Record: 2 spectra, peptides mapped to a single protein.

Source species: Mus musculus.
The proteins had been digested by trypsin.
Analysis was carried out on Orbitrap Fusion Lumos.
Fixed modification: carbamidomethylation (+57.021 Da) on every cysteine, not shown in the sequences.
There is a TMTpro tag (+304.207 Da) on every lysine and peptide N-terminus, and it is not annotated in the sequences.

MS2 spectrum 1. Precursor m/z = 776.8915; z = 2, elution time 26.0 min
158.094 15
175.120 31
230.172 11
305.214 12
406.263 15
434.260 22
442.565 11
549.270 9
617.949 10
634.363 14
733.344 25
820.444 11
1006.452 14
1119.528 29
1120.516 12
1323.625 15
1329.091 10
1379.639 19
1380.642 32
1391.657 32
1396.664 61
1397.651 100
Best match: ELSGECGLNNR, probability 99%
Annotated peaks:
158.094 15 y1-NH3
175.120 31 y1
230.172 11 n/a
305.214 12 whole tag
406.263 15 a1
434.260 22 b1
442.565 11 n/a
549.270 9 n/a
617.949 10 n/a
634.363 14 n/a
733.344 25 y6
820.444 11 b5
1006.452 14 y9
1119.528 29 y10
1120.516 12 n/a
1323.625 15 n/a
1329.091 10 n/a
1379.639 19 n/a
1380.642 32 n/a
1391.657 32 n/a
1396.664 61 n/a
1397.651 100 n/a

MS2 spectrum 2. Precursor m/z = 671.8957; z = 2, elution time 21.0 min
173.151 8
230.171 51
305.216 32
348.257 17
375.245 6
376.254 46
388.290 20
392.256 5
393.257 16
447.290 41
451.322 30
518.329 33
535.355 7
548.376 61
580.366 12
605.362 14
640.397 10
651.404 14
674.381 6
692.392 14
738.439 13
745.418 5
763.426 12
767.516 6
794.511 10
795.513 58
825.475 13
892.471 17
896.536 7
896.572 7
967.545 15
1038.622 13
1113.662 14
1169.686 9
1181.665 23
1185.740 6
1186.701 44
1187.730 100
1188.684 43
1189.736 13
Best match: AAASSAEK, probability 99%
Annotated peaks:
173.151 8 n/a
230.171 51 n/a
305.216 32 whole tag
348.257 17 a1
375.245 6 n/a
376.254 46 b1
388.290 20 n/a
392.256 5 n/a
393.257 16 n/a
447.290 41 b2
451.322 30 y1
518.329 33 b3
535.355 7 n/a
548.376 61 n/a
580.366 12 y2
605.362 14 b4
640.397 10 n/a
651.404 14 y3
674.381 6 b5-H2O
692.392 14 b5
738.439 13 y4
745.418 5 b6-H2O
763.426 12 b6
767.516 6 n/a
794.511 10 n/a
795.513 58 n/a
825.475 13 y5
892.471 17 b7
896.536 7 n/a
896.572 7 n/a
967.545 15 y7
1038.622 13 n/a
1113.662 14 n/a
1169.686 9 n/a
1181.665 23 n/a
1185.740 6 n/a
1186.701 44 n/a
1187.730 100 n/a
1188.684 43 n/a
1189.736 13 n/a

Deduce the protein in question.
Tuberin (Tsc2, Q61037).